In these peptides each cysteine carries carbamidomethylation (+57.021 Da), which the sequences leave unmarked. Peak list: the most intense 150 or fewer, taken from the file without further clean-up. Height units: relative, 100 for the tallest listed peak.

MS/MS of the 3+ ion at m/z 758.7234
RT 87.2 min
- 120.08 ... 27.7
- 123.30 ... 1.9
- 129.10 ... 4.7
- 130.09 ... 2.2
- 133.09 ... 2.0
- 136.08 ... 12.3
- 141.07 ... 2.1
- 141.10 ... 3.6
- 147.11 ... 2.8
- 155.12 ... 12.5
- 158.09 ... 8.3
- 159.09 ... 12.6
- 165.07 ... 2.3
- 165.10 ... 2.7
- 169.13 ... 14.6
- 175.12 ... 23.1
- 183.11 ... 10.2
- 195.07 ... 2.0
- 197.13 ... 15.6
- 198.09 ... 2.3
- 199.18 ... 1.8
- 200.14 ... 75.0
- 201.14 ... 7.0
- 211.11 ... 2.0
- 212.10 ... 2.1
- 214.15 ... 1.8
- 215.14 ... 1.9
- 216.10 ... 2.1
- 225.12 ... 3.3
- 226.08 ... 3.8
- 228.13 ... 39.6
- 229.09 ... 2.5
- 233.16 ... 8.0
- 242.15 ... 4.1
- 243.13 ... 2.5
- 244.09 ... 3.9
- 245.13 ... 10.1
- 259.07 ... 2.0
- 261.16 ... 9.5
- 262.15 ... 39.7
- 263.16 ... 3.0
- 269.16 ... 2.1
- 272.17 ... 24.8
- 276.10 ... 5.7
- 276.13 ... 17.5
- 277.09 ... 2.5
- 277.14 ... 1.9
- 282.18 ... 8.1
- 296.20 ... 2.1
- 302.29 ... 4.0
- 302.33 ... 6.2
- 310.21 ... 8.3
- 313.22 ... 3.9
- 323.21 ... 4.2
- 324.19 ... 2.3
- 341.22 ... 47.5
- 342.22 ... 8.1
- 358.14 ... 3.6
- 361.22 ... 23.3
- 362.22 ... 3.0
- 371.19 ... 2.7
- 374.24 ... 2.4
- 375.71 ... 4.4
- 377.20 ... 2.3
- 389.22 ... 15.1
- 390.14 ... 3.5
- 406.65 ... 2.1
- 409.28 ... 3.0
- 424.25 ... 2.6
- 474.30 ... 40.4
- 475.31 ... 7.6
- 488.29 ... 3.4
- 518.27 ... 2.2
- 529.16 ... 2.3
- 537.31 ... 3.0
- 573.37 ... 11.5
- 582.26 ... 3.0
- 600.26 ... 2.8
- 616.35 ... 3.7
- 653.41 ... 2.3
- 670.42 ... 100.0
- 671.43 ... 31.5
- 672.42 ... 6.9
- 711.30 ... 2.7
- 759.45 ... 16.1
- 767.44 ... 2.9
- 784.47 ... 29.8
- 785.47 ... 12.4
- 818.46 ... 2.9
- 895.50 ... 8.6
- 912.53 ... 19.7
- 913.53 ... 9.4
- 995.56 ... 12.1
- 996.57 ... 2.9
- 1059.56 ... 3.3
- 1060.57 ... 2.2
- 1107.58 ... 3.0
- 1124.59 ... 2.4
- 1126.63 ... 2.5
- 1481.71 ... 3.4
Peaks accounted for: 120.08 (F immonium), 158.09 (y1-NH3), 169.13 (int PV-CO), 175.12 (y1), 197.13 (int PV), 200.14 (a2), 201.14 (a2 iso1), 211.11 (b2-NH3), 212.10 (int NP), 214.15 (int QL-CO), 215.14 (int LE-CO), 216.10 (int EN-CO), 225.12 (int LE-H2O), 226.08 (int EN-H2O), 228.13 (b2), 229.09 (int NN), 233.16 (int LF-CO), 242.15 (int QL), 243.13 (int LE), 244.09 (int EN), 245.13 (y2-NH3), 259.07 (int EM(ox)-H2O), 261.16 (int LF), 262.15 (y2), 263.16 (y2 iso1), 276.10 (int M(ox)Q), 276.13 (int FQ), 277.09 (int EM(ox)), 277.14 (int FQ iso1), 310.21 (int PVL), 313.22 (a3), 323.21 (b3-H2O), 324.19 (b3-NH3), 341.22 (b3), 342.22 (b3 iso1), 358.14 (int ENN), 361.22 (y3), 362.22 (y3 iso1), 371.19 (int QLE), 389.22 (int LFQ), 390.14 (int M(ox)QN), 409.28 (int PVLV), 424.25 (int NPVL), 474.30 (y4), 475.31 (y4 iso1), 488.29 (b4), 573.37 (y5), 616.35 (b5), 670.42 (y6), 671.43 (y6 iso1), 767.44 (y7-NH3), 784.47 (y7), 785.47 (y7 iso1), 895.50 (y8-NH3), 912.53 (y8), 913.53 (y8 iso1), 995.56 (y9-CH4SO), 996.57 (y9-CH4SO iso1), 1059.56 (y9)
Suggested sequence: NLLFQLENNEM(ox)QNPVLVSR - 99%
Modified residues: oxidation on M11; Elemental formula: C98H160N28O32S; Calculated mass: 2273.1474 Da; Mass error: +0.4 ppm; Bonds covered: 13 of 18; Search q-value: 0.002; Neutral mass: 2273.148 Da; Cleavage: one end was not made by the enzyme; Residues whose order the peaks leave open: N1-L2, L6-E10

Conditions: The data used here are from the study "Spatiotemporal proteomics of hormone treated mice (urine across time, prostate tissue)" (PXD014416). This sample is of Mus musculus origin. Sample conditions: material: prostate; treatment: untreated; time: 8 weeks. Proteins were proteolysed with trypsin. The fragmentation method was HCD, and the measurements were made on Q Exactive.